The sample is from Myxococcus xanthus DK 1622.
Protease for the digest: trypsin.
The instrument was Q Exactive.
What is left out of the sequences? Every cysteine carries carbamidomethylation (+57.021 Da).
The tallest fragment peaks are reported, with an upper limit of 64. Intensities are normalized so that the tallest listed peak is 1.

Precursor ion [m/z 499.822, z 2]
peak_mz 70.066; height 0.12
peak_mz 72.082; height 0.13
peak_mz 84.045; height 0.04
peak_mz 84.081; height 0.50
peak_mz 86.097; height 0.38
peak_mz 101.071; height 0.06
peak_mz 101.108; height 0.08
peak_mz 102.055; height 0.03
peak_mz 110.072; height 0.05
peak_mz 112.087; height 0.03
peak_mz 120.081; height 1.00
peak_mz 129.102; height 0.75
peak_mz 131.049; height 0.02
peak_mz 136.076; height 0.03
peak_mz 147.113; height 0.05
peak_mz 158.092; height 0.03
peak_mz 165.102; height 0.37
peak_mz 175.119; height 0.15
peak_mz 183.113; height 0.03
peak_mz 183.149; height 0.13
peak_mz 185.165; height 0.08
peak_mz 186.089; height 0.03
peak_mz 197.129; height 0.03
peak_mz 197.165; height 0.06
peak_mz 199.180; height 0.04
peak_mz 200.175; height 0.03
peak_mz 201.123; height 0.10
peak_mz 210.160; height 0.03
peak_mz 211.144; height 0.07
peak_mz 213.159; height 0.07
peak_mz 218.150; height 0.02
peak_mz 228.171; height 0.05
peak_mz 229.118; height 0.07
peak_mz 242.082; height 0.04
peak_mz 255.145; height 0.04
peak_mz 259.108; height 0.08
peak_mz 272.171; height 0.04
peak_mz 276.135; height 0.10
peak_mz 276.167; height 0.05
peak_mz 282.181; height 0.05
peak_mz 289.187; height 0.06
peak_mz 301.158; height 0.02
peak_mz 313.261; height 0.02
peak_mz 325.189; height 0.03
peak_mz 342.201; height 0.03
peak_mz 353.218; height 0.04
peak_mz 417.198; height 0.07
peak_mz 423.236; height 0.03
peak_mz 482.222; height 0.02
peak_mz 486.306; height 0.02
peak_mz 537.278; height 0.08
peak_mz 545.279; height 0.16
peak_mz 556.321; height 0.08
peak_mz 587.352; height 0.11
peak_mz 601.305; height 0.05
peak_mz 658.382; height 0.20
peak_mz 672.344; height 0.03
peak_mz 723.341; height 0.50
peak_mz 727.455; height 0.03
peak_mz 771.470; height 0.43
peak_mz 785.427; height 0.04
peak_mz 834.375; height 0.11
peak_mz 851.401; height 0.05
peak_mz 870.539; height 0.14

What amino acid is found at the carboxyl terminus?
Arginine, R.

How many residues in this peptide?
The peptide has 9 residues.

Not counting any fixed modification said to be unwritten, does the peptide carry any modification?
No.

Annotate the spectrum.
* 175.12 = y1
* 272.17 = y2
* 486.31 = y4
* 587.35 = y5
* 658.38 = y6
* 771.47 = y7
* 870.54 = y8
* 228.17 = b2
* 158.09 = y1-NH3
* 255.15 = y2-NH3
* 210.16 = b2-H2O
* 211.14 = b2-NH3
* 101.11 = a1
* 200.18 = a2
* 313.26 = a3
* 70.07 = immonium P
* 72.08 = immonium V
* 84.08 = immonium K-NH3
* 86.10 = immonium L/I
* 112.09 = immonium R-NH3

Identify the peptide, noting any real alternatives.
* KVLATLTPR 0.99
Looks chimeric with: FQGENFTR (2+), giving b2 276.14, y2 276.17, y3 423.24, y4 537.28, y6 723.34, y7 851.40